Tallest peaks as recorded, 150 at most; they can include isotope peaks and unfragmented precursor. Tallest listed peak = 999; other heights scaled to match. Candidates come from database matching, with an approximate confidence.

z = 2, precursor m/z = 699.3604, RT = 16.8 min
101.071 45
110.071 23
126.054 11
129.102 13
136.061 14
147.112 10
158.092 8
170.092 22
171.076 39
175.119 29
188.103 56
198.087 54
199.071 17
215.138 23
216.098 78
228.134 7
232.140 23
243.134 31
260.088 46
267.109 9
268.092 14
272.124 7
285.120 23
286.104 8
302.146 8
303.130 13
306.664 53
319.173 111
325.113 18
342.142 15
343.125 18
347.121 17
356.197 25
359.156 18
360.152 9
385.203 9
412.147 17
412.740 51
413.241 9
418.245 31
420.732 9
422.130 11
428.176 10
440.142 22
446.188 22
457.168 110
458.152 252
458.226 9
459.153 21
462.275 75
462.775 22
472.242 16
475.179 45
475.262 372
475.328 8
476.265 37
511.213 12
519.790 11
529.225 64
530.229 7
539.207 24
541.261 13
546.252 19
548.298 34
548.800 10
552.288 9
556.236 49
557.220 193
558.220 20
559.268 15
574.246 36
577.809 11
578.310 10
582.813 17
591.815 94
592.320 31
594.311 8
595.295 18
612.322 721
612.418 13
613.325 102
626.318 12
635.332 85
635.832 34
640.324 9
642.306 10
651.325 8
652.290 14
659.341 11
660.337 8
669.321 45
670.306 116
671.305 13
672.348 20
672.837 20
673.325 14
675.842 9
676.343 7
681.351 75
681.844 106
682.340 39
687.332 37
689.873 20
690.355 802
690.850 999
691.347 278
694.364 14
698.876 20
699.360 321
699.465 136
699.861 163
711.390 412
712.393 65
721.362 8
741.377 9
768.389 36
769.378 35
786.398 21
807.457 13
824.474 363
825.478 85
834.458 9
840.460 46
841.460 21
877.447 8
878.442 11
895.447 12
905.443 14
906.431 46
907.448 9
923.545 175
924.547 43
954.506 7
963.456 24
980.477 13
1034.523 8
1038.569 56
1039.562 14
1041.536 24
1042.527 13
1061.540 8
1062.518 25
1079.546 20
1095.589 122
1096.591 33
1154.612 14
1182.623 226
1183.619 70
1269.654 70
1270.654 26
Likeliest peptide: QSSGDVLVHGVSGR
Assignment confidence: 99%
Modified residues: none
Elemental formula: C57H96N20O21
Calculated mass: 1396.7059 Da
Error: +0.3 ppm
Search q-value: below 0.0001
Source protein: PhoH-like protein (Celly_3197, F0REJ9)
Position in protein: 93-106
Measured neutral mass: 1396.706 Da
Order not shown by the fragments: none
Ions assigned: 175.119 y1+, 232.140 y2+, 319.173 y3+, 418.245 y4+, 475.262 y5+, 612.322 y6+, 711.390 y7+, 356.197 y7++, 824.474 y8+, 412.740 y8++, 923.545 y9+, 462.275 y9++, 1038.569 y10+, 519.790 y10++, 1095.589 y11+, 548.298 y11++, 1182.623 y12+, 591.815 y12++, 1269.654 y13+, 635.332 y13++, 216.098 b2+, 303.130 b3+, 360.152 b4+, 475.179 b5+, 574.246 b6+, 687.332 b7+, 786.398 b8+, 980.477 b10+, 1079.546 b11+, 158.092 y1-NH3+, 302.146 y3-NH3+, 594.311 y6-H2O+, 595.295 y6-NH3+, 694.364 y7-NH3+, 582.813 y12-H2O++, 198.087 b2-H2O+, 199.071 b2-NH3+, 285.120 b3-H2O+, 286.104 b3-NH3+, 342.142 b4-H2O+, 343.125 b4-NH3+, 457.168 b5-H2O+, 458.152 b5-NH3+, 556.236 b6-H2O+, 557.220 b6-NH3+, 669.321 b7-H2O+, 670.306 b7-NH3+, 768.389 b8-H2O+, 769.378 b8-NH3+, 905.443 b9-H2O+, 906.431 b9-NH3+, 963.456 b10-NH3+, 1061.540 b11-H2O+, 1062.518 b11-NH3+, 101.071 a1+, 188.103 a2+, 546.252 a6+, 659.341 a7+, 690.355 p-H2O++, 690.850 p-NH3++, 699.360 p++, 260.088 internal-SGD, 272.124 internal-GDV, 347.121 internal-SSGD, 359.156 internal-SGDV, 110.071 imm H, 413.241 y8++ iso1, 459.153 b5-NH3+ iso1, 462.775 y9++ iso1, 476.265 y5+ iso1, 548.800 y11++ iso1, 558.220 b6-NH3+ iso1, 592.320 y12++ iso1, 613.325 y6+ iso1, 635.832 y13++ iso1, 671.305 b7-NH3+ iso1, 691.347 p-NH3++ iso1, 699.861 p++ iso1, 712.393 y7+ iso1, 825.478 y8+ iso1, 924.547 y9+ iso1, 1096.591 y11+ iso1, 1183.619 y12+ iso1, 1270.654 y13+ iso1
Probably co-isolated: ELLSNPHTASSLK (2+, m/z 698.88): 147.112 y1+, 243.134 b2+, 840.460 y8+, 954.506 y9+, 1041.536 y10+, 1154.612 y11+

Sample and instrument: Organisms in this study: Cellulophaga lytica and Pseudosulfitobacter pseudonitzschiae. Experimental condition: material: cells from agar colonies; medium: RMAR agar (1.2% agar). For digestion, trypsin was used. Instrument and fragmentation method: Orbitrap Exploris 480, HCD.